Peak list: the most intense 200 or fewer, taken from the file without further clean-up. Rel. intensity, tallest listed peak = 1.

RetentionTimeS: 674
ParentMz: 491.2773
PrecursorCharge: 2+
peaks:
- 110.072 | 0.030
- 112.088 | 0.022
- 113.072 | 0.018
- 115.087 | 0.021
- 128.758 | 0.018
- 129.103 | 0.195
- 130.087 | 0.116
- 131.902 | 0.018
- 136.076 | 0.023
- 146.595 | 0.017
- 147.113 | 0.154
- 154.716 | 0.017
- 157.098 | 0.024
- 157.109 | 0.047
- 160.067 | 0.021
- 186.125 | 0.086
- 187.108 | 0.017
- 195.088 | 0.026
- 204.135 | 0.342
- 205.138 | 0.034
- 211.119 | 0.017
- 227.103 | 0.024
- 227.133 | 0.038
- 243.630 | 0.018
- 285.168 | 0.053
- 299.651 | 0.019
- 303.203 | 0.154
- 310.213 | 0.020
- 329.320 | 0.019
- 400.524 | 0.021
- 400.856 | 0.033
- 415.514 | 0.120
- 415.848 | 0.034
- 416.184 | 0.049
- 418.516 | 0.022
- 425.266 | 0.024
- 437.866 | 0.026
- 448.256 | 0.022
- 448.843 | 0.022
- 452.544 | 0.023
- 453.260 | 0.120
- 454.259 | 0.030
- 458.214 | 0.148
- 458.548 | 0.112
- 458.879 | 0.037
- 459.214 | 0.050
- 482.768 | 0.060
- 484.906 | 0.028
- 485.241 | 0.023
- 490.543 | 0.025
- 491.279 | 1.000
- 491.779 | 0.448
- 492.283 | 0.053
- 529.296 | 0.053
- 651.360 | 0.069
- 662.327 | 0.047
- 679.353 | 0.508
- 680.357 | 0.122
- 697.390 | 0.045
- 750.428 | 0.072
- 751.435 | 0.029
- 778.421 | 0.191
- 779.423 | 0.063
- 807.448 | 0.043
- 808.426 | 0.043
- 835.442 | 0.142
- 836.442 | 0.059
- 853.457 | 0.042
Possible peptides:
1. RQPAPEVGK (99%)
Formula: C42H72N14O13; Matched intensity: 79%; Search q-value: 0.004; Protein match: Protein SPMIP9 (Spmip9, Q9DAG4); Location: 140-148
Fragment matches: {"491.279": "p(2+)", "679.353": "b6", "491.779": "p(2+)+i", "204.135": "y2", "129.103": "y1-18", "778.421": "b7", "147.113": "y1", "303.203": "y3", "835.442": "b8", "680.357": "b6+i", "453.260": "b4", "130.087": "y1-17", "186.125": "y2-18", "750.428": "a7", "651.360": "a6", "779.423": "b7+i", "482.768": "p-17(2+)", "836.442": "b8+i", "285.168": "b2", "492.283": "p(2+)+2i", "529.296": "y5", "662.327": "b6-17", "697.390": "y7", "808.426": "y8-17", "807.448": "y8-18", "227.133": "b4(2+)", "205.138": "y2+i", "751.435": "a7+i", "157.098": "VG internal", "425.266": "a4", "227.103": "PE internal", "112.088": "immonium R-17", "187.108": "y2-17"}

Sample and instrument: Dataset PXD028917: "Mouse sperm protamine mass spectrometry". Sample species: Mus musculus. Conditions of this sample: material: sperm; extract: acid-extracted protein, gel band of protamine 1 and 2. Peptides were produced with trypsin as the protease. Acquisition instrument: Q Exactive.